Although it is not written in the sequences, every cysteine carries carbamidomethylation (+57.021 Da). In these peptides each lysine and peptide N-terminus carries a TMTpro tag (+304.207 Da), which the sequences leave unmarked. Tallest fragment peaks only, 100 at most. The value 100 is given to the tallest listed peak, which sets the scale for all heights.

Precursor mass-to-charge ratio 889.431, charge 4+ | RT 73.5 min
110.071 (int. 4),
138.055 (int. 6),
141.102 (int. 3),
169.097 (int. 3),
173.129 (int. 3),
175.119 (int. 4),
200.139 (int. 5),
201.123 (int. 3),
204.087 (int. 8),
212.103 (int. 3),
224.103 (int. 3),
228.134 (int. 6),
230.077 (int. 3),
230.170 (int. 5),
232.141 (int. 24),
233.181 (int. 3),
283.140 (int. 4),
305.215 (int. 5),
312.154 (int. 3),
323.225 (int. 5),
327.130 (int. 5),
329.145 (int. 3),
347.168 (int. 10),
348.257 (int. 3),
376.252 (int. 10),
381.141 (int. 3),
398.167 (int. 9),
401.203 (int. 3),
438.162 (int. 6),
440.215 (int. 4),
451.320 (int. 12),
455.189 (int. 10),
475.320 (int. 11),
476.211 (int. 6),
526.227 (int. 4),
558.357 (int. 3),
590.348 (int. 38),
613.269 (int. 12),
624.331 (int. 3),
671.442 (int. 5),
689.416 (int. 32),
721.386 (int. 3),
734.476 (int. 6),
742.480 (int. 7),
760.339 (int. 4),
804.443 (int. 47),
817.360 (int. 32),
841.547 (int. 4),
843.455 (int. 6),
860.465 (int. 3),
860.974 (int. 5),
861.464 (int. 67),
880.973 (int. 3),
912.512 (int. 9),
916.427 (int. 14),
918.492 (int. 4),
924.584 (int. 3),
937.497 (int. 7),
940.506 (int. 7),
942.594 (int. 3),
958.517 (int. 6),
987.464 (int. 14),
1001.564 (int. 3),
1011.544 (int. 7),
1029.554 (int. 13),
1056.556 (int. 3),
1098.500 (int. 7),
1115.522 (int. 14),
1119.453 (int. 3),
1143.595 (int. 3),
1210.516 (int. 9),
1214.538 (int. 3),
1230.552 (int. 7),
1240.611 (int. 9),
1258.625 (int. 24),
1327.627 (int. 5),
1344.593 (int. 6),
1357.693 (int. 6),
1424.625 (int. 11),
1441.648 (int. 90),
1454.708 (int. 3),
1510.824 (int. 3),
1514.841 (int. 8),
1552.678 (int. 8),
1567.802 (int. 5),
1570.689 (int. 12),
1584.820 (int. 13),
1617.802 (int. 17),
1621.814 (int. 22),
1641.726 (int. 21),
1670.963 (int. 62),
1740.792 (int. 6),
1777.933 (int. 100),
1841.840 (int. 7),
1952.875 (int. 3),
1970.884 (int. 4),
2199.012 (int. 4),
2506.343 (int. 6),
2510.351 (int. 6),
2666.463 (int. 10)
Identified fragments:
175.119,y1 +R
232.141,y2 +G
347.168,y3 +N[+0.9840]
476.211,y4 +E
613.269,y5 +H
760.339,y6 +F
817.360,y7 +G
916.427,y8 +V
987.464,y9 +A
1115.522,y10 +Q
1230.552,y11 +D
1344.593,y12 +N
1441.648,y13 +P
1570.689,y14 +E
1641.726,y15 +A
1740.792,y16 +V
1841.840,y17 +T
1970.884,y18 +E
376.252,b1 +A
475.320,b2 +V
590.348,b3 +D
689.416,b4 +V
804.443,b5 +D
861.464,b6 +G
958.517,b7 +P
1029.554,b8 +A
1143.595,b9 +N
1258.625,b10 +D
1357.693,b11 +V
1584.820,b13 +NL
1098.500,y10-NH3
1424.625,y13-NH3
1552.678,y14-H2O
1952.875,y18-H2O
843.455,b6-H2O
940.506,b7-H2O
1011.544,b8-H2O
1240.611,b10-H2O
1454.708,b12-NH3
1567.802,b13-NH3
348.257,a1
1001.564,a8
141.102,internal-PA-CO
169.097,internal-PA
173.129,internal-TV-CO
200.139,internal-NL-CO
201.123,internal-TV
212.103,internal-PN
228.134,internal-NL
230.077,internal-ND
283.140,internal-PAN
327.130,internal-PND
329.145,internal-NDV
398.167,internal-PAND
401.203,internal-ETVA
455.189,internal-PNDQ
526.227,internal-PNDQA
110.071,imm(H)
305.215,intact tag
Candidates:
1. AVDVDGPANDVNLETVAEPNDQAVGFHEN[+0.9840]GR: 99%
Cleavages seen: 29 of 30 | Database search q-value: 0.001 | From protein: non-specific serine/threonine protein kinase (Slk, A6JHQ8) | Position in protein: 393-423 | Organism: Rattus norvegicus | Measured neutral mass: 3553.695 Da

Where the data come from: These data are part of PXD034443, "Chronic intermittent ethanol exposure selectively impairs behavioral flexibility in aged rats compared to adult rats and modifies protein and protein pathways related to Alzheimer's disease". Sample from Rattus norvegicus. Sample conditions: material: hippocampus; time: aged (70 weeks old at start); tmt mix: ethanol gavage and water gavage rats; fraction: 4. The sample was digested using trypsin. Acquired on Q Exactive HF.